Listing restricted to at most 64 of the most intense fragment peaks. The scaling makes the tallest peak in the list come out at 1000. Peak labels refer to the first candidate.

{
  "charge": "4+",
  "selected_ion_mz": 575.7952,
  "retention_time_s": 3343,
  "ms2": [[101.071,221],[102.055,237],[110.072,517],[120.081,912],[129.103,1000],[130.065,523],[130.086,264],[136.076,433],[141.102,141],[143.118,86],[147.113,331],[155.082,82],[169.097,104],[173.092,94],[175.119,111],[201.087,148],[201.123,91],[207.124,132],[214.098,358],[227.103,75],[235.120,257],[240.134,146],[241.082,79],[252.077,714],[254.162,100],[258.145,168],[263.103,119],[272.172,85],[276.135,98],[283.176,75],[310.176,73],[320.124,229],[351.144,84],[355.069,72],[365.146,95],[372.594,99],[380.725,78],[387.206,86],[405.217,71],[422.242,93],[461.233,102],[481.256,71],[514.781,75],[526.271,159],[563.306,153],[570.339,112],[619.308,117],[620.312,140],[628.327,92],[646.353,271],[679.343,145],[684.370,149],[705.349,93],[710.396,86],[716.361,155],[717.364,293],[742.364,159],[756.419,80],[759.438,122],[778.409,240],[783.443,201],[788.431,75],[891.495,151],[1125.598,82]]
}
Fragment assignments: y1 +K = 147.113, y3 +FQ = 422.242, y5 +EQ = 679.343, y6 +V = 778.409, y7 +L = 891.495, y8^2 +H = 514.781, y9 +P = 1125.598, y9^2 = 563.306, b7 = 788.431, b12^2 = 705.349, y1-H2O = 129.103, y1-NH3 = 130.086, y2-NH3 = 258.145, y3-NH3 = 405.217, y10-NH3^2 = 619.308, b3-CH4SO = 283.176, imm Q = 101.071, imm E = 102.055, imm H = 110.072, imm F = 120.081
Candidate: KAM[Oxidation]KELAEEEPHLVEQFQK, high, 90%
Modifications: oxidation on M3; Theoretical neutral mass: 2299.1518 Da; Error: -0.1 ppm; Protein match: Peroxisomal biogenesis factor 19 (PEX19, P40855); Location: 89-107; Taxon: Homo sapiens; Measured neutral mass: 2299.152 Da; Residues whose order the peaks leave open: K1-A7, E15-Q16, F17-Q18

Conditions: Biological source: Homo sapiens. Experimental condition: material: primary macrophages; treatment: uninfected; time: 6 h; extract: phosphopeptide enrichment (iron affinity); method: Q Exactive positive DDA top10 HCD, 110 min gradient. Fragmented using HCD.